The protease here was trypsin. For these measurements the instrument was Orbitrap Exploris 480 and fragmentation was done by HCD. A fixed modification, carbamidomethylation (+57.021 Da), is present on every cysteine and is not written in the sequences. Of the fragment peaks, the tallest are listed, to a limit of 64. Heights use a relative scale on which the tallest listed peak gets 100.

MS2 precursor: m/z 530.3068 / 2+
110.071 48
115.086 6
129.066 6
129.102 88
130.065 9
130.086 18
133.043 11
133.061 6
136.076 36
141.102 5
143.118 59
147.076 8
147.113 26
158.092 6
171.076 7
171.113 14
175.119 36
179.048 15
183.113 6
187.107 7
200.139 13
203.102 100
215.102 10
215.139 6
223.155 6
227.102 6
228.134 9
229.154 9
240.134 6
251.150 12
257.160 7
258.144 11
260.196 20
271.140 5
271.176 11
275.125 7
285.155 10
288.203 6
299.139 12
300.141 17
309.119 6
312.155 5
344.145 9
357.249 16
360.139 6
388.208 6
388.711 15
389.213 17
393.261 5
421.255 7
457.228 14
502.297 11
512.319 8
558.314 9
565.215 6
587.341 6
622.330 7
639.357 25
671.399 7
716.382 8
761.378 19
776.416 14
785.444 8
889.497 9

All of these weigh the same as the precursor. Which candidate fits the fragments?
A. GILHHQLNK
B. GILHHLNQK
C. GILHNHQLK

The answer is B, GILHHLNQK. How many b and y ions match? 9 for A, 12 for B and 8 for C.

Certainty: 99%
Ion assignments: Imm-H = 110.07, y1-H2O+ = 129.10, y1-NH3+ = 130.09, a2+ = 143.12, y1+ = 147.11, b2+ = 171.11, y2-H2O+ = 257.16, y2-NH3+ = 258.14, internal-LHH = 388.21, y6++ = 388.71, y3+ = 389.21, a4+ = 393.26, b4+ = 421.26, y4+ = 502.30, b5+ = 558.31, y5-NH3+ = 622.33, y5+ = 639.36, b6+ = 671.40, y6+ = 776.42, b7+ = 785.44, y7+ = 889.50